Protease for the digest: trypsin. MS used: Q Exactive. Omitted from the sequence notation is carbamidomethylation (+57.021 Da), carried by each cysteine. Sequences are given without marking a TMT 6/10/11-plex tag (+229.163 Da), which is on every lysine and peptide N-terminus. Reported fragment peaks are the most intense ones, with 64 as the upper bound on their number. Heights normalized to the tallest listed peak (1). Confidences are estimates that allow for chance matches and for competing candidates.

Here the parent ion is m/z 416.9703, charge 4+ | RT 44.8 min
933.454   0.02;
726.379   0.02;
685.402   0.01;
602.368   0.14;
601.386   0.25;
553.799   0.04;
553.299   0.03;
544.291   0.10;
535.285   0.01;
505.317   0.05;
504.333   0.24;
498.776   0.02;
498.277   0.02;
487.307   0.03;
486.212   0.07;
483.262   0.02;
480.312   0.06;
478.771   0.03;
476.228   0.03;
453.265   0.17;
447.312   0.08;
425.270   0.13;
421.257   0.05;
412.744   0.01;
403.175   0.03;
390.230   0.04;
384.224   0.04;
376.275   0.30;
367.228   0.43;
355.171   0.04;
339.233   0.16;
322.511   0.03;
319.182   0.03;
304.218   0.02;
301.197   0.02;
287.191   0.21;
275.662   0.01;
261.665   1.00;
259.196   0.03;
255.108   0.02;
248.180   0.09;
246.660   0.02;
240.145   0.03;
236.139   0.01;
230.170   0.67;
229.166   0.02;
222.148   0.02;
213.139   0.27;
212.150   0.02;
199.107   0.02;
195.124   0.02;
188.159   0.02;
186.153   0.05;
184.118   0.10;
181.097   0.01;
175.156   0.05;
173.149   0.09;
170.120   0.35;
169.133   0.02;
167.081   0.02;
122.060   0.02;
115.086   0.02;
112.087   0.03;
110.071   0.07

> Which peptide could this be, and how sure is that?
HIMDRT[Phospho]PEK
Match confidence: 0.99

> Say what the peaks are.
immonium H 110.071 | immonium R-17 112.087 | b1^2+ 184.118 | tag ion 230.170 | a1 339.233 | b6^3+ 355.171 | b1 367.228 | y1 376.275 | int(MDR) 403.175 | y5-98^2+ 421.257 | y6-98^2+ 478.771 | b2 480.312 | b6-98^2+ 483.262 | y2-18 487.307 | y2 505.317 | y7-98^2+ 544.291 | y3 602.368 | y4-98 685.402 | b4 726.379

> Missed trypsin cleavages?
Yes; the enzyme missed 1, after R5.

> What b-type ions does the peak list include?
b1, b2, b4 and b6.

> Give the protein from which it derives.
Breast cancer anti-estrogen resistance protein 3 (BCAR3, O75815), residues 125 to 133.